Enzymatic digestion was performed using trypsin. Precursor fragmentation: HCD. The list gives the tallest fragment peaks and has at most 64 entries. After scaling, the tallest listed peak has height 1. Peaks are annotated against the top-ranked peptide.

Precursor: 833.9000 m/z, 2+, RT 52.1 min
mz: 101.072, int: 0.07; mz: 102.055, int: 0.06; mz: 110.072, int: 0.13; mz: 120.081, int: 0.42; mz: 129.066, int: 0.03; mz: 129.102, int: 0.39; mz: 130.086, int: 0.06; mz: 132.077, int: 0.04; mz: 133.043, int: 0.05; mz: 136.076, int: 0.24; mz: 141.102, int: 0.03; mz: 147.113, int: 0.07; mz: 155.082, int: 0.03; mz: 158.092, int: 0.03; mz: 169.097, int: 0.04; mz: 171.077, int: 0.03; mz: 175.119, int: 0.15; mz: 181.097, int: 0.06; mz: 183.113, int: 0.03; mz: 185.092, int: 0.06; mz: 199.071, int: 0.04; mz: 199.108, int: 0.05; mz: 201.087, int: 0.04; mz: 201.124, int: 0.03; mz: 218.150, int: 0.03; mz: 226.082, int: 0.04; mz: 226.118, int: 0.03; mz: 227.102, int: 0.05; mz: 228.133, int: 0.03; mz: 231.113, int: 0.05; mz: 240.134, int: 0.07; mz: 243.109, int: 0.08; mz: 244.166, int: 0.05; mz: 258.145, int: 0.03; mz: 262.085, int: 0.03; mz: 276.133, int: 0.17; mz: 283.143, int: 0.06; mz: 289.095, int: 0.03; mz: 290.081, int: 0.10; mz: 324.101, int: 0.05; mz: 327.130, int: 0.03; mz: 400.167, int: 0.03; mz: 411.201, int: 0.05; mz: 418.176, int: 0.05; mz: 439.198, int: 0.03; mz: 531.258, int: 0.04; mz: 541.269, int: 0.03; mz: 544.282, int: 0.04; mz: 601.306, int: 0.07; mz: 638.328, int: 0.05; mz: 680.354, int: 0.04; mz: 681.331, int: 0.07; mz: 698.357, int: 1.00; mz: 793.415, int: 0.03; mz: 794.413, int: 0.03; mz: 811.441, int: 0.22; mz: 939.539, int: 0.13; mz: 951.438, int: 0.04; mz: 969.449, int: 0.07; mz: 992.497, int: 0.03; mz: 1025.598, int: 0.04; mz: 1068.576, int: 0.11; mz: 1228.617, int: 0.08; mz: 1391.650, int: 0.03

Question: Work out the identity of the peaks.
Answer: 698.357 y8, 120.081 imm. F, 136.076 imm. Y, 811.441 y9, 276.133 b3, 175.119 y1, 939.539 y10, 1068.576 y11, 290.081 internal C(cam)E, 1228.617 y12, 101.072 a2, 969.449 b8, 240.134 internal EK-H2O, 601.306 y7, 681.331 y8-NH3, 102.055 imm. E, 185.092 internal PS, 133.043 imm. C(cam), 324.101 internal YC(cam), 418.176 internal C(cam)EK, 411.201 a4, 680.354 y8-H2O, 544.282 y6, 951.438 b8-H2O, 531.258 internal C(cam)EKL, 794.413 y9-NH3, 262.085 internal C(cam)E-CO, 129.066 b2, 400.167 internal C(cam)EK-H2O, 155.082 internal PG, 158.092 y1-NH3, 258.145 internal EK, 439.198 b4

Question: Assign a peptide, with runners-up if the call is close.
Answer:
1. GAFYC(cam)EKLPGPSGAGR | 90%

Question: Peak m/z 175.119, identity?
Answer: Peak m/z 175.119 -> y1: the last residue (R), charge 1+.

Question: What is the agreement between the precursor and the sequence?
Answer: Compared with the calculated m/z (833.9039), the error amounts to -4.7 ppm.

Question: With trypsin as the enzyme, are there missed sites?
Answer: 1 missed: after K7.